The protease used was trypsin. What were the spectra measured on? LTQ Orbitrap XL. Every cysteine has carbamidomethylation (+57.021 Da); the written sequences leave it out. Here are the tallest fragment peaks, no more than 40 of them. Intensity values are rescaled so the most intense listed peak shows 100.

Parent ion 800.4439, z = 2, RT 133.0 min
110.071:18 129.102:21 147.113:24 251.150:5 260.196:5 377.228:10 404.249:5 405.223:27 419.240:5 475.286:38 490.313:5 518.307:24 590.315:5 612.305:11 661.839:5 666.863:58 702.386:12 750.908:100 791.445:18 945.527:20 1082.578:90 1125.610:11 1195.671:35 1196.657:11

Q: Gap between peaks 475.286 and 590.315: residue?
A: Observed 115.029, residue mass 115.027, matched to aspartate (D).

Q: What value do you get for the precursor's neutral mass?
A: The m/z less the proton mass (1.00728), all multiplied by 2, is 1598.873 Da.

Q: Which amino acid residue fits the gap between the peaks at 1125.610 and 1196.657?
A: A gap of 71.047 fits alanine (A), residue mass 71.037.

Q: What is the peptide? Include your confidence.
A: VPAHLHELLDASGLK
Match probability: 99%

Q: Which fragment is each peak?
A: 110.071 = imm. H | 129.102 = y1-H2O | 147.113 = y1 | 251.150 = HL internal | 260.196 = y2 | 377.228 = a4 | 404.249 = y4 | 405.223 = b4 | 419.240 = PAHL internal | 475.286 = y5 | 490.313 = a5 | 518.307 = b5 | 590.315 = y6 | 661.839 = b13-H2O 2+ | 666.863 = y12 2+ | 702.386 = y13 2+ | 750.908 = y14 2+ | 791.445 = parent-H2O 2+ | 945.527 = y9 | 1082.578 = y10 | 1125.610 = b10 | 1195.671 = y11 | 1196.657 = b11

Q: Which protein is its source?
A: Beta-ketoacyl-acyl-carrier-protein synthase I (PP_4379, Q88ES4), residues 213 to 227.

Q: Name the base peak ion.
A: Ion y14 2+ is the peak at m/z 750.908: the last 14 residues (PAHLHELLDASGLK), charge 2+.

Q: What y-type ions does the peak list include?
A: y1, y2, y4, y5, y6, y9, y10, y11, y12, y13 and y14.